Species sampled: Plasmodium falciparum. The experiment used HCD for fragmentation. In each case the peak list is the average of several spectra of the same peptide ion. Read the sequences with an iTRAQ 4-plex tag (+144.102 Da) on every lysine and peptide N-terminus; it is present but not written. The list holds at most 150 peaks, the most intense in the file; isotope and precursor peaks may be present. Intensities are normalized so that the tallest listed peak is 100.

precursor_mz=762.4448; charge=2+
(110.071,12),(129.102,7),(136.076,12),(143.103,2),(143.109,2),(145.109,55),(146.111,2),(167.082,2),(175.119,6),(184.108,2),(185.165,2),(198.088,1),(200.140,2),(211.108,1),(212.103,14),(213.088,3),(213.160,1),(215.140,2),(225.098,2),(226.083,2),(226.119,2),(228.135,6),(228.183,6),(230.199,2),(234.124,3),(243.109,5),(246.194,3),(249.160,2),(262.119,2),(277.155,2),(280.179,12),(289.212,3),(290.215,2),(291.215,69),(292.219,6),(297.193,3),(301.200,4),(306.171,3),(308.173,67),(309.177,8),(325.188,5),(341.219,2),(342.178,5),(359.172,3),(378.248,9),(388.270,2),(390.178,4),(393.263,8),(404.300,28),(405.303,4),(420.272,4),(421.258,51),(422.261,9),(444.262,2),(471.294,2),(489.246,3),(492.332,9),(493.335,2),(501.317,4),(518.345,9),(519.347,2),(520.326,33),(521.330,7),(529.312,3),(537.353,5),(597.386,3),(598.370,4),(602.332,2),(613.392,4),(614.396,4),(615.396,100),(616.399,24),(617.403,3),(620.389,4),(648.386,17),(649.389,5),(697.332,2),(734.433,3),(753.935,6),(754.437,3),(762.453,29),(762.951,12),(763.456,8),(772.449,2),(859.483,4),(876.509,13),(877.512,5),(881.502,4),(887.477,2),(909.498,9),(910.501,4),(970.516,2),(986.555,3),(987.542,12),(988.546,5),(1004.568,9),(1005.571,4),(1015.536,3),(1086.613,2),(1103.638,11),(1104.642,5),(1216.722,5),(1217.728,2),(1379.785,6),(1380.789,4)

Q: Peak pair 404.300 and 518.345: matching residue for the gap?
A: The distance between the peaks is 114.045, which fits the residue mass of asparagine (N), 114.043.

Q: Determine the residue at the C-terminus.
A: Residue: lysine (K).

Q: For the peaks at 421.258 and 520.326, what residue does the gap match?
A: A gap of 99.068 fits valine (V), residue mass 99.068.

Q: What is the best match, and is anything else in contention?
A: YIVQNFPNIK
Probability correct: 0.99

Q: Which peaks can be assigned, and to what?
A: 291.22 y(1), 404.30 y(2), 518.35 y(3), 615.40 y(4), 876.51 y(6), 1004.57 y(7), 1103.64 y(8), 1216.72 y(9), 308.17 b(1), 421.26 b(2), 520.33 b(3), 648.39 b(4), 909.50 b(6), 501.32 y(3)-NH3, 597.39 y(4)-H2O, 598.37 y(4)-NH3, 859.48 y(6)-NH3, 987.54 y(7)-NH3, 1086.61 y(8)-NH3, 280.18 a(1), 393.26 a(2), 492.33 a(3), 620.39 a(4), 881.50 a(6), 753.94 prec-NH3^2+, 762.45 prec^2+, 184.11 int(PN-CO), 185.17 int(IV-CO), 200.14 int(VQ-CO), 212.10 int(PN), 213.16 int(IV), 228.14 int(VQ), 234.12 int(NF-CO), 243.11 int(QN), 262.12 int(NF), 325.19 int(PNI), 341.22 int(IVQ), 342.18 int(VQN), 359.17 int(NFP), 390.18 int(QNF), 489.25 int(VQNF), 136.08 immonium Y, 145.11 whole tag, 146.11 whole tag isotope, 292.22 y(1) isotope, 309.18 b(1) isotope, 405.30 y(2) isotope, 422.26 b(2) isotope, 493.34 a(3) isotope, 519.35 y(3) isotope, 521.33 b(3) isotope, 616.40 y(4) isotope, 617.40 y(4) 2nd isotope, 649.39 b(4) isotope, 754.44 prec-NH3^2+ isotope, 762.95 prec^2+ isotope, 763.46 prec^2+ 2nd isotope, 877.51 y(6) isotope, 910.50 b(6) isotope, 988.55 y(7)-NH3 isotope, 1005.57 y(7) isotope, 1104.64 y(8) isotope, 1217.73 y(9) isotope

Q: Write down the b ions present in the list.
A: b1, b2, b3, b4 and b6.

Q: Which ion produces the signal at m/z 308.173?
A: Identity of m/z 308.173: b(1) - the first residue (Y), charge 1+.